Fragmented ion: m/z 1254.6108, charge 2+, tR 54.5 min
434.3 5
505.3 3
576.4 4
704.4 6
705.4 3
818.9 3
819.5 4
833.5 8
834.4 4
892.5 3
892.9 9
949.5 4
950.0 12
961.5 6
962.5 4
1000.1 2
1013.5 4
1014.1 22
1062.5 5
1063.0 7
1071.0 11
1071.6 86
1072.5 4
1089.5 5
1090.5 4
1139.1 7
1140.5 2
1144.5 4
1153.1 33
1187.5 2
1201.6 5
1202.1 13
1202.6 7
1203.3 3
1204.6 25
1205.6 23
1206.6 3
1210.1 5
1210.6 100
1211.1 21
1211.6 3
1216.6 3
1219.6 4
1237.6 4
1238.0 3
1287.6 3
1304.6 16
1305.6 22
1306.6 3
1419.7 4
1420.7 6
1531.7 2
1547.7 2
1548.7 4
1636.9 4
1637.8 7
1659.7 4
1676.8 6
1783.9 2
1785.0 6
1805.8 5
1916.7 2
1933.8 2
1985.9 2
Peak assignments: b1 (434.3); b2 (505.3); b3 (576.4); b4 (704.4); b4 isotope (705.4); b5 (833.5); b5 isotope (834.4); b10 2+ (892.9); b11 2+ (950.0); b6 (961.5); b6 isotope (962.5); b13 2+ (1071.0); b7-H2O (1071.6); b7 (1089.5); b7 isotope (1090.5); b8-NH3 (1187.5); b8 (1204.6); b8 isotope (1205.6); b15 2+ (1210.6); y8-NH3 (1287.6); y8 (1304.6); y9 (1419.7); y10 (1547.7); b9 (1636.9); b10 (1783.9); y14-H2O (1985.9)
Peptide matches:
1) (+304.21)-EAAQEQQDK(+304.21)FNQDYDA (almost certain)
PTMs: a TMTpro tag on the N-terminus and a TMTpro tag on K9; Formula: C95[13C]14H164N24[15N]4O39; Calculated monoisotopic mass: 2507.2062 Da; Intensity explained: 59%; Cleavages seen: 13 of 15; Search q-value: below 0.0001; From protein: CsbD-like domain-containing protein (KY5_3369, A0A291QA62); Residues: 53-68; Taxon: Streptomyces formicae; Precursor neutral mass: 2507.207 Da; Order not shown by the fragments: Q12-D13, Y14-D15

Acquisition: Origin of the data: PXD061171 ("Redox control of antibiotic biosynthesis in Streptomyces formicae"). organism=Streptomyces formicae. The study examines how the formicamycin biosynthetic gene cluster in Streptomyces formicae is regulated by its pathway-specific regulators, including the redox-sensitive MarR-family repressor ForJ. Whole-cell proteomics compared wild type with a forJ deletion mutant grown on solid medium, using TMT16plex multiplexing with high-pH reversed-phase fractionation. Sample conditions: material: whole-cell biomass; medium: SFM agar; time: 5 days growth. Digestion enzyme: trypsin. The fragmentation method was CID, and the measurements were made on Orbitrap Eclipse. MS2 resolution: low (0.5 m/z tolerance).